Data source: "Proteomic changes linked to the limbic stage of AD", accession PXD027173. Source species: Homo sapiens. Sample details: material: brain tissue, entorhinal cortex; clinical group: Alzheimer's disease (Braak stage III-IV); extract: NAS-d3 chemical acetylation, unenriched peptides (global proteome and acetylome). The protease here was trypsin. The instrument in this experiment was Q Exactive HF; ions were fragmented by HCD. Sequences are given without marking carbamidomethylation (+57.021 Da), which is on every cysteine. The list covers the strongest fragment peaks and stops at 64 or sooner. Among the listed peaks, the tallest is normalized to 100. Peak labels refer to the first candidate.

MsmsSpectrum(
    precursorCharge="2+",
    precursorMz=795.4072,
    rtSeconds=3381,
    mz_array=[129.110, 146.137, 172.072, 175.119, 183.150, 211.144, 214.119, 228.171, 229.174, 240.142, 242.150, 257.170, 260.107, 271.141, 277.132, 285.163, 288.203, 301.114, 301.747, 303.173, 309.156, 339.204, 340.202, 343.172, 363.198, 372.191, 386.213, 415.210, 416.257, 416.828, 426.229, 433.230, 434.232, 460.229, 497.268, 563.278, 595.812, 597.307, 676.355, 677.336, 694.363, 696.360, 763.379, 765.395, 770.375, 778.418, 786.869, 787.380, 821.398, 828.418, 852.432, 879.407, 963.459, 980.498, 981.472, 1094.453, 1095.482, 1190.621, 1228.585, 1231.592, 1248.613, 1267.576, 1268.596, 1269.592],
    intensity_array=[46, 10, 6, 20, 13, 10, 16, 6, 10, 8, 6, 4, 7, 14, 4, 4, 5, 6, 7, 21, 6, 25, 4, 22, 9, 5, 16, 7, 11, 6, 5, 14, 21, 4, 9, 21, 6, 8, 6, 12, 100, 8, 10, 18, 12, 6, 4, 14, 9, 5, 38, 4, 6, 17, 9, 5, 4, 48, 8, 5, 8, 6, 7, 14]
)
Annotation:
175.119	y1
386.213	y3
597.307	y5
694.363	y6
765.395	y7
852.432	y8
980.498	y9
1190.621	y11
595.812	y11(2+)
214.119	b2
271.141	b3
677.336	y6-17
963.459	y9-17
879.407	b9-17
301.114	int. NGE
309.156	int. PPN
339.204	int. PLQ
497.268	int. PLQSA
Candidate sequences:
1. VNGEPLQSAPPNPNR | very high
PTMs: none | Monoisotopic mass: 1588.7958 Da | Intensity explained: 46% | Bond coverage: 10 of 14 | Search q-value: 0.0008 | Protein: Neurofascin (NFASC, O94856) | Protein positions: 372-386 | Observed mass: 1588.800 Da | Order not shown by the fragments: V1-N2, P5-L6, P11-N12, P13-N14